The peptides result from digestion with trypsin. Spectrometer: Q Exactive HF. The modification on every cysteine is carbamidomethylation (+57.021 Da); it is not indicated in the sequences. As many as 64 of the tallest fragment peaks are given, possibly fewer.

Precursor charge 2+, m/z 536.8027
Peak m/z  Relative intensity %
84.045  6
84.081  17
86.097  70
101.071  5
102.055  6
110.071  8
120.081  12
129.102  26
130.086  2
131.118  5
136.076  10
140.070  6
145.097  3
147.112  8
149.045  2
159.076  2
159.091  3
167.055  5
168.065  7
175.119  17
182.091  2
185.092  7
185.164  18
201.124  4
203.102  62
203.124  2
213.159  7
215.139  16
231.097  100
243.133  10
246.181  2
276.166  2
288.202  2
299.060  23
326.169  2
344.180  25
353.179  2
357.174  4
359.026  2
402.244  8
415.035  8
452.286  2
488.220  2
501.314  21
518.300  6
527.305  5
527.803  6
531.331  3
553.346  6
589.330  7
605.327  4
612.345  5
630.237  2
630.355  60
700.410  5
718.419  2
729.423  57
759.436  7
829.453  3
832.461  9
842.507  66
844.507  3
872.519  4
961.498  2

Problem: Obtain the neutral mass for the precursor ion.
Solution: The neutral mass is 1071.591 Da, from (m/z − 1.00728) × 2.

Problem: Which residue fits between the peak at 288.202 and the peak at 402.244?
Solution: The residue mass of asparagine (N) is 114.043, which matches the gap of 114.042.

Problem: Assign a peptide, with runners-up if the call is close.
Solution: TELVEVNLR (0.99)

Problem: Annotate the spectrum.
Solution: 175.12 = y1; 288.20 = y2; 402.24 = y3; 501.31 = y4; 630.36 = y5; 729.42 = y6; 842.51 = y7; 231.10 = b2; 344.18 = b3; 612.35 = y5-18; 326.17 = b3-18; 203.10 = a2; 185.16 = int LV-28; 213.16 = int LV; 215.14 = int EL-28; 243.13 = int EL; 84.05 = imm. E-18; 86.10 = imm. L/I; 102.06 = imm. E